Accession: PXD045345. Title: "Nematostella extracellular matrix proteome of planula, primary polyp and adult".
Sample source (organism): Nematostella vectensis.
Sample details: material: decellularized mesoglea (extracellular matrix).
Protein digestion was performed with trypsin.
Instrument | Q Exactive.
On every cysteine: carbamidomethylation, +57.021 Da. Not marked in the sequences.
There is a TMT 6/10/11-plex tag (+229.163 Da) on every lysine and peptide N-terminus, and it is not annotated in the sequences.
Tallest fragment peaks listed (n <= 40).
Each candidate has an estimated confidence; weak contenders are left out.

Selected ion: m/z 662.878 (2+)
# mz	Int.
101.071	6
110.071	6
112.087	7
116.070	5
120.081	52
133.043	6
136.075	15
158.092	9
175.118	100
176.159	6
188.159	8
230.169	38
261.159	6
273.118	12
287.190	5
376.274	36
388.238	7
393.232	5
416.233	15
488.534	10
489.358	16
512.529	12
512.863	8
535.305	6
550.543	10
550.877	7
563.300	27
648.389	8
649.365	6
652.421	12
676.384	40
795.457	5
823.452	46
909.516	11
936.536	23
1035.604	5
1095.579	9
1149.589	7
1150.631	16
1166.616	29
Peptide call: GEFIFLVDR
Est. probability: 99%
Could also be: none
PTMs: only the fixed ones
Theoretical neutral mass: 1323.7390 Da
Intensity explained: 68%
Bonds covered: 8 of 8
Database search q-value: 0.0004
From protein: Uncharacterized protein (NEMVEDRAFT_v1g133818, A7SV91)
Protein positions: 276-284
Neutral mass: 1323.741 Da
Stretches of unproven order: none
Fragment assignments:
imm R-NH3	112.087
imm F	120.081
y1-NH3	158.092
y1	175.118
intact tag	230.169
FI internal	261.159
y2-NH3	273.118
b1	287.190
a2	388.238
b2	416.233
a3	535.305
b3	563.300
a4	648.389
y5	649.365
b4	676.384
a5	795.457
b5	823.452
y7	909.516
b6	936.536
b7	1035.604
b8	1150.631